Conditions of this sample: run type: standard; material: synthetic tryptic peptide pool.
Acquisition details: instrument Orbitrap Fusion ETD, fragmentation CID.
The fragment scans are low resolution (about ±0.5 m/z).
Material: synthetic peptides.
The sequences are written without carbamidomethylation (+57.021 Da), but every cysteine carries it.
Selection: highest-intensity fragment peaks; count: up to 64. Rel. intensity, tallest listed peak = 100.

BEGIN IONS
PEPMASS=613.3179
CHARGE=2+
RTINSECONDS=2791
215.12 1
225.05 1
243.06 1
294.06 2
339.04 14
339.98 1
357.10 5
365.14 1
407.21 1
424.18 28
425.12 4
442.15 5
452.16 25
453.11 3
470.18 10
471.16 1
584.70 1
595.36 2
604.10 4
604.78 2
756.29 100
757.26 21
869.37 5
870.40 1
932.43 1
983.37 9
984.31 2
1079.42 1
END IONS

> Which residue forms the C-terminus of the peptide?
Lysine (K)

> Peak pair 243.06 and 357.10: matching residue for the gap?
The separation is 114.04, consistent with asparagine (N) at residue mass 114.04.

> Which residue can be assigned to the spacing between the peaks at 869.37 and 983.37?
It works out to 114.00, which fits asparagine (N) (residue mass 114.04).

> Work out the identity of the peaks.
b2-H2O at 225.05, b2 at 243.06, y2 at 294.06, b3-H2O at 339.04, b3 at 357.10, y3 at 365.14, a4 at 442.15, b4-H2O at 452.16, b4 at 470.18, b4 isotope at 471.16, precursor-H2O++ at 604.10, y6 at 756.29, y6 isotope at 757.26, y7 at 869.37, y7 isotope at 870.40, b8 at 932.43, y8 at 983.37, y8 isotope at 984.31

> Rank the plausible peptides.
* ELNIPYMAFK 0.99

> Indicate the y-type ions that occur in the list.
y2, y3, y6, y7 and y8.